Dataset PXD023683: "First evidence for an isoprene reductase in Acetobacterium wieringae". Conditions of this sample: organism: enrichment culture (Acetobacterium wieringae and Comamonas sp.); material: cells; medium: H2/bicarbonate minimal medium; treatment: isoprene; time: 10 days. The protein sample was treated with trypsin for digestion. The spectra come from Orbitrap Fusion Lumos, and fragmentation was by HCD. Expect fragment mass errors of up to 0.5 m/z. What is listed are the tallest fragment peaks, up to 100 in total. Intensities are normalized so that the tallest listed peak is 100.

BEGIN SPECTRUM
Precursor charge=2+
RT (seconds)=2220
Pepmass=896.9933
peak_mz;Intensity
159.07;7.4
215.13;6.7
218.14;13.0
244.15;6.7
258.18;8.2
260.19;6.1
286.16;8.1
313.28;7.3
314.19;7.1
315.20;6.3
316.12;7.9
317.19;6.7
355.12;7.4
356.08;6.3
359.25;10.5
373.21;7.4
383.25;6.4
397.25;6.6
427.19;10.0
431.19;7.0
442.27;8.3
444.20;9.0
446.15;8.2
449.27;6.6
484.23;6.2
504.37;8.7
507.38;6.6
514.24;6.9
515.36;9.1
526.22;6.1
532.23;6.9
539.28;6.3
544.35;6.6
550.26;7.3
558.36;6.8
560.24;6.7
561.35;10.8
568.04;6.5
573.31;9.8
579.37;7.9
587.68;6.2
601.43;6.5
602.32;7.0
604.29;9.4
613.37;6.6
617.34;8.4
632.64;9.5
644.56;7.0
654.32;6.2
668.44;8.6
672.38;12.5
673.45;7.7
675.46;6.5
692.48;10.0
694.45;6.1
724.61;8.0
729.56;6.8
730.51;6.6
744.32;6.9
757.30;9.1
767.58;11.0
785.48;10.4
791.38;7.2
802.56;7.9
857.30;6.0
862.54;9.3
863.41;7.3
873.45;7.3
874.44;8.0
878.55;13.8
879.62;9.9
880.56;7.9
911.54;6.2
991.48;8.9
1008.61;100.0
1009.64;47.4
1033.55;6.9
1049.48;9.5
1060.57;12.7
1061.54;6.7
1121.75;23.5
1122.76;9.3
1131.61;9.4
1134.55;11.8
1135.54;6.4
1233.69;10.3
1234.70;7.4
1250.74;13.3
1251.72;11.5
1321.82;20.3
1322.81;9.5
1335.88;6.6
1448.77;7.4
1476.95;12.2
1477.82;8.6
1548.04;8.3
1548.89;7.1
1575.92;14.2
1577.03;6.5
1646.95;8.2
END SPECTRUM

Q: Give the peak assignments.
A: y2 at 218.14; y8 at 911.54; y9 at 1008.61; y10 at 1121.75; y10^2 at 561.35; y11 at 1250.74; y12 at 1321.82; b3 at 244.15; b4 at 359.25; b7 at 672.38; b8 at 785.48; b14 at 1476.95; b15 at 1575.92; b16 at 1646.95; y11-17 at 1233.69; b7-18 at 654.32; a6 at 515.36; a13 at 1335.88; y9 13C at 1009.64; y10 13C at 1122.76; y11-17 13C at 1234.70; y11 13C at 1251.72; y12 13C at 1322.81; b14 13C at 1477.82; b15 13C at 1577.03

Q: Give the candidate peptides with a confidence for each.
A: GVSDLAELPPREVLVAQ (99%)

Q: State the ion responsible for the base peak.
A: m/z 1008.61 = y9; the last 9 residues (PPREVLVAQ), charge 1+.

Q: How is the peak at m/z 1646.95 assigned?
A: The peak at m/z 1646.95 belongs to b16, i.e. the first 16 residues (GVSDLAELPPREVLVA), charge 1+.

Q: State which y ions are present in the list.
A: y2, y8, y9, y10, y11 and y12.

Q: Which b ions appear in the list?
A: b3, b4, b7, b8, b14, b15 and b16.